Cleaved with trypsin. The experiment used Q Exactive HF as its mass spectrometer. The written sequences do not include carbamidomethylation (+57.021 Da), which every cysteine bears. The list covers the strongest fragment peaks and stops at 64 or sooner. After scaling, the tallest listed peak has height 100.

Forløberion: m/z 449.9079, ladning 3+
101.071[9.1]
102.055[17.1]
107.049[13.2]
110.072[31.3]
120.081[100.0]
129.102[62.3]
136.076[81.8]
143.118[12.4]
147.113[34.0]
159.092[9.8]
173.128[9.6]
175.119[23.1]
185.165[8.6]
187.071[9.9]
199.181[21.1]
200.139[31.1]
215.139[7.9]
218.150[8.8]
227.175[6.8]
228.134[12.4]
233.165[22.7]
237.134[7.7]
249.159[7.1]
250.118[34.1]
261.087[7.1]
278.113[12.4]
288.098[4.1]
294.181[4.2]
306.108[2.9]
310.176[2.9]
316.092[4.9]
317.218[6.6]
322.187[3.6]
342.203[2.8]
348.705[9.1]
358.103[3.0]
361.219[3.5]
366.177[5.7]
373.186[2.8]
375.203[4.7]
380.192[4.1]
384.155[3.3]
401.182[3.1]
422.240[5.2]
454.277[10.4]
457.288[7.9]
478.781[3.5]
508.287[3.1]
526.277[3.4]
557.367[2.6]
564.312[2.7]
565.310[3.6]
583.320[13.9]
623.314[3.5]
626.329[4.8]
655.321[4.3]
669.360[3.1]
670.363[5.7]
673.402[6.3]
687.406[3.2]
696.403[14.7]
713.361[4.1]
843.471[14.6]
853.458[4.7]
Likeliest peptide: NYNLFIEHVAK
Assignment confidence: confident
Precursor error: +2.7 ppm
Matched intensity: 67%
Cleavages seen: 9 of 10
Precursor neutral mass: 1346.702 Da
Fragment matches: 147.113 y(1) | 218.150 y(2) | 317.218 y(3) | 454.277 y(4) | 583.320 y(5) | 696.403 y(6) | 348.705 y(6)^2 | 843.471 y(7) | 422.240 y(7)^2 | 478.781 y(8)^2 | 278.113 b(2) | 129.102 y(1)-H2O | 200.139 y(2)-H2O | 565.310 y(5)-H2O | 261.087 b(2)-NH3 | 250.118 a(2) | 228.134 int. NL | 237.134 int. HV | 366.177 int. EHV | 375.203 int. NLF | 380.192 int. IEH | 102.055 Imm-E | 110.072 Imm-H | 120.081 Imm-F | 136.076 Imm-Y